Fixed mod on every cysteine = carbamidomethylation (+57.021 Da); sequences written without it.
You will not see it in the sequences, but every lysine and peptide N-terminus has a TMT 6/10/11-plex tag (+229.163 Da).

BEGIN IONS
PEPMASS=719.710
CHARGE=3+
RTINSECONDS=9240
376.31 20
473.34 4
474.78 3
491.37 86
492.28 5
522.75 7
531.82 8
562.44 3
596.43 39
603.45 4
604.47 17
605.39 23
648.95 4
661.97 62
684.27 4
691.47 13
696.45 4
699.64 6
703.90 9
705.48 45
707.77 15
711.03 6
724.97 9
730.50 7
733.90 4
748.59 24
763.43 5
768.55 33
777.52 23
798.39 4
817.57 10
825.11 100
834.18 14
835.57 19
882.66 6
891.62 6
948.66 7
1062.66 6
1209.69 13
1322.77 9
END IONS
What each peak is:
376.31,y1
491.37,y2
604.47,y3
691.47,y4
748.59,y5
835.57,y6
948.66,y7
474.78,y7^2+
763.43,y12^2+
1062.66,b8
531.82,b8^2+
1209.69,b9
605.39,b9^2+
1322.77,b10
661.97,b10^2+
705.48,b11^2+
733.90,b12^2+
777.52,b13^2+
834.18,b14^2+
891.62,b15^2+
473.34,y2-H2O
730.50,y5-H2O
817.57,y6-H2O
522.75,b8-H2O^2+
596.43,b9-H2O^2+
696.45,b11-H2O^2+
724.97,b12-H2O^2+
768.55,b13-H2O^2+
825.11,b14-H2O^2+
882.66,b15-H2O^2+
492.28,y2 M+1
Sequence: SMSPVDDTFISGSLDK (secure)
PTMs: only the fixed ones
Molecular formula: C88[13C]8H155N19[15N]2O32S
Monoisotopic mass: 2156.1077 Da
Intensity explained: 92%
Cleavages seen: 9 of 15
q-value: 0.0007
Protein's organism: Homo sapiens
Specificity: one end was not made by the enzyme

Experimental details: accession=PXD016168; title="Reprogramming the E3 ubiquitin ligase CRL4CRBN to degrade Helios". Species of origin: Homo sapiens. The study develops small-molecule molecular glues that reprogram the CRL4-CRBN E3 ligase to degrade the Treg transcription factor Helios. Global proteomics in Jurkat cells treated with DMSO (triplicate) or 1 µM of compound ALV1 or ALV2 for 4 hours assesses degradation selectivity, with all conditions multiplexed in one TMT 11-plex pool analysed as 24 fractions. Proteins were proteolysed with trypsin. Acquisition details: instrument Orbitrap Fusion Lumos, fragmentation CID. Fragment tolerance: 0.5 m/z.